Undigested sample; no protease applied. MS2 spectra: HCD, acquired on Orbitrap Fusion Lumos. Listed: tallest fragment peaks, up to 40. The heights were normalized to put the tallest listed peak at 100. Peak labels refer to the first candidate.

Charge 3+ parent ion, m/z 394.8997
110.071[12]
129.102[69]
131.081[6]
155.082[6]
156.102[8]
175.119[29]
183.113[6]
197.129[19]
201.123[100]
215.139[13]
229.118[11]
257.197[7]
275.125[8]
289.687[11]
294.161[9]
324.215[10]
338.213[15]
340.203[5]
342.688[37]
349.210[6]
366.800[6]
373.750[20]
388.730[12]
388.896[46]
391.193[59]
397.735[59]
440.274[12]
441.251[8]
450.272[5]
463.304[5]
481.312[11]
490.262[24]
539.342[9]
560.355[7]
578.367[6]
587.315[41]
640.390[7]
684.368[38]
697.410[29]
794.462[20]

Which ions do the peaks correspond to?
[(175.119, "y1"), (391.193, "y3"), (490.262, "y4"), (587.315, "y5"), (294.161, "y5(2+)"), (684.368, "y6"), (342.688, "y6(2+)"), (481.312, "b4-18"), (578.367, "b5-18"), (289.687, "b5-18(2+)"), (338.213, "b6-18(2+)"), (215.139, "a2"), (388.896, "precursor-18(3+)"), (197.129, "internal-PV"), (257.197, "internal-KK")]

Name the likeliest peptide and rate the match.
EIKKPPVSER [near certain]

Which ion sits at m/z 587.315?
At m/z 587.315: y5, corresponding to the last 5 residues (PVSER), charge 1+.

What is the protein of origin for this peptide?
Protein unc-119 homolog A (UNC119, Q13432), residues 104 to 113.

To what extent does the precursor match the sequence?
The error is +0.4 ppm, given a calculated m/z of 394.8996.